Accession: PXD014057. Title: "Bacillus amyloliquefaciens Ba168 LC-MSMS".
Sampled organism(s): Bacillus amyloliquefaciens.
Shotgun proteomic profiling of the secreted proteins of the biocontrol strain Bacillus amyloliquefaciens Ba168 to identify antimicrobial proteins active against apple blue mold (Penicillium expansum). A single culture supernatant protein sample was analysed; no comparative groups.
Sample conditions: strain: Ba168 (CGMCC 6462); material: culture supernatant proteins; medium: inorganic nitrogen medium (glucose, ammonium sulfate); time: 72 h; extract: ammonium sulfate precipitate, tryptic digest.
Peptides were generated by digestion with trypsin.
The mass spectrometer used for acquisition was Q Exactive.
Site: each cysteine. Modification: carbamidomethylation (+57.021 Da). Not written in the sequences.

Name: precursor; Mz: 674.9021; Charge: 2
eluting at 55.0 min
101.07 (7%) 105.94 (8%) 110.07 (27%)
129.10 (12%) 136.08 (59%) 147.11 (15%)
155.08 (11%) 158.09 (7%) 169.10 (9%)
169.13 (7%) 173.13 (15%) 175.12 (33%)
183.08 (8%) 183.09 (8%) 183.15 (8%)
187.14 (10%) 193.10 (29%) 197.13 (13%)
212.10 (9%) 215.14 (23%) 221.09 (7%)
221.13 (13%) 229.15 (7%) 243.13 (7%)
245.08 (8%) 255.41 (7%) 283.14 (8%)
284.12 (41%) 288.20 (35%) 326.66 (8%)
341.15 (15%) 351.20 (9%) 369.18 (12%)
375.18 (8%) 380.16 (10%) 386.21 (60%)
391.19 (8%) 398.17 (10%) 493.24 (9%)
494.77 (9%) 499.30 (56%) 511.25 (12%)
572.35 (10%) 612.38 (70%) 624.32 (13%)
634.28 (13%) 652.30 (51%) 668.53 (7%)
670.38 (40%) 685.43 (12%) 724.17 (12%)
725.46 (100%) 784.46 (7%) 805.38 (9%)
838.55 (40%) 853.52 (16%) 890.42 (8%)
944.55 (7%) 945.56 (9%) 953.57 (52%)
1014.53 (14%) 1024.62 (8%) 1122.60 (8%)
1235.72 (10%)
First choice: IGGPADILIIPNR
How sure: near certain
PTMs: none; Calculated monoisotopic mass: 1347.7874 Da; Mass error: +1.6 ppm; Matched intensity: 46%; Bonds covered: 9 of 12; Source protein: UDP-N-acetylenolpyruvoylglucosamine reductase (murB, A0AAP4DIQ7); Protein positions: 30-42; Species: Bacillus amyloliquefaciens; Precursor neutral mass: 1347.790 Da; Order taken from the database: G2-P4, P11-N12
Identified fragments: 175.12 y1 | 386.21 y3 | 499.30 y4 | 612.38 y5 | 725.46 y6 | 838.55 y7 | 953.57 y8 | 1024.62 y9 | 1235.72 y12 | 511.25 b6 | 158.09 y1-NH3 | 369.18 y3-NH3 | 493.24 b6-H2O | 212.10 int GGP | 283.14 int GGPA | 284.12 int PAD | 341.15 int GPAD